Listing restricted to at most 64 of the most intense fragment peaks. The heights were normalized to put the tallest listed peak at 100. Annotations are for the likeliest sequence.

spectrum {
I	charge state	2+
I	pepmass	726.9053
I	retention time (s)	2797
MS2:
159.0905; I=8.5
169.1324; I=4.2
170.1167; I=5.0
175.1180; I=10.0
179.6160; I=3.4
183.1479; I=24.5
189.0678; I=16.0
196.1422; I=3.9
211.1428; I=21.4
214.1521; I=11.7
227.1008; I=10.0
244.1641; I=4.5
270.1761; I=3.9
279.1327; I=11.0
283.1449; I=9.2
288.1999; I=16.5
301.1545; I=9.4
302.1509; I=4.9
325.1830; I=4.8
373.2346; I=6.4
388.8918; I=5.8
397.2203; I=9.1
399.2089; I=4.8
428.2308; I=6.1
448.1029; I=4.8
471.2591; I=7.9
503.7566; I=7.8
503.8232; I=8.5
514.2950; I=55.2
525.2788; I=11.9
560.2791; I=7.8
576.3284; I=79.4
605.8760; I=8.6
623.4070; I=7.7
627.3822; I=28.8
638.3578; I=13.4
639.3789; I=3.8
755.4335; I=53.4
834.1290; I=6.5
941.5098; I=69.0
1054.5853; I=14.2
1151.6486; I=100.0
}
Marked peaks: 175.1180 is y1, 288.1999 is y2, 514.2950 is y4, 627.3822 is y5, 755.4335 is y6, 941.5098 is y7, 471.2591 is y7 2+, 1054.5853 is y8, 1151.6486 is y9, 576.3284 is y9 2+, 189.0678 is b2, 302.1509 is b3, 399.2089 is b4, 183.1479 is IP-CO internal, 211.1428 is IP internal, 227.1008 is PE internal, 397.2203 is PLW internal, 525.2788 is PLWQ internal, 638.3578 is PLWQI internal, 159.0905 is Imm-W
Plausible peptides: {"MGIPLWQIPEIR": "toss-up, 50%", "MGIPLWQIPELR": "toss-up, 50%"}
Mass alone cannot separate the I and L versions.
Observed mass: 1451.796 Da

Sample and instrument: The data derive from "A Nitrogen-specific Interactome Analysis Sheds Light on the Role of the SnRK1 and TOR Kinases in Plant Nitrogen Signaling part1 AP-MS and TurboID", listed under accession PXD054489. Material from Arabidopsis thaliana was analysed. The study maps nitrogen-dependent interactomes of the SnRK1 and TOR kinase complexes in Arabidopsis PSB-D cell suspension cultures. Bait fusions were analysed by GSrhino affinity purification or TurboID proximity labeling, in triplicate, under 48 h nitrogen starvation or after 1 mM KNO3 repletion (15 min or 1 h), with wild-type or GFP-TurboID negative controls. Proteins were digested with trypsin. Data acquired on Q Exactive.